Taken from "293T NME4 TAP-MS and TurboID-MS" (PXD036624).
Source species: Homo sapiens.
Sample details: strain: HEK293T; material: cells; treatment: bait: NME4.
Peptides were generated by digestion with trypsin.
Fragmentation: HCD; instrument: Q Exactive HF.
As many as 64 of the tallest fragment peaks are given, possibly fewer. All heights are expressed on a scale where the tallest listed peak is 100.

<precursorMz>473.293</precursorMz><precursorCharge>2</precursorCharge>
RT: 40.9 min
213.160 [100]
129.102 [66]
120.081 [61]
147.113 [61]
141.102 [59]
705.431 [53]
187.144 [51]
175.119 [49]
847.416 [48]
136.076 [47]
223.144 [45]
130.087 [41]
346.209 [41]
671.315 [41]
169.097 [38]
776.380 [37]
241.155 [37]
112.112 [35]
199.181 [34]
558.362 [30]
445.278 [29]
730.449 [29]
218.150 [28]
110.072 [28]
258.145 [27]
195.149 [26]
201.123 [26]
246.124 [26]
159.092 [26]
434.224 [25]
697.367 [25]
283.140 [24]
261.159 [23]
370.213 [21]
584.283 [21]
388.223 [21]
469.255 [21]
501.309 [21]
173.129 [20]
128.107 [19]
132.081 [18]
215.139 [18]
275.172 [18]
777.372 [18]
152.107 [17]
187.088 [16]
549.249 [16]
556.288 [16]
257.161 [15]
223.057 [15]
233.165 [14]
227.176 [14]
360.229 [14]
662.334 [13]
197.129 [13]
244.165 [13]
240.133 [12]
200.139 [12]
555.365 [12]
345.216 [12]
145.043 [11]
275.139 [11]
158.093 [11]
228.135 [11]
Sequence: [Delta:H(2)C(2)]-LTFLVAQK
How sure: probable, 85%
Alternatives: other [outside chance, 15%]
Explained intensity: 41%
Bonds covered: 6 of 7
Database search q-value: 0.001
From protein: Acetyl-CoA carboxylase 1 (ACACA, Q13085)
Position in protein: 1327-1334
Protein's organism: Homo sapiens
Neutral mass: 944.571 Da
Marked peaks:
213.160  a2+
129.102  y1-H2O+
120.081  imm F
147.113  y1+
705.431  y6+
223.144  y4++
130.087  y1-NH3+
346.209  y3+
241.155  b2+
112.112  a1+
558.362  y5+
445.278  y4+
258.145  y2-NH3+
370.213  b3-H2O+
388.223  b3+
501.309  b4+
275.172  y2+
257.161  y2-H2O+
360.229  a3+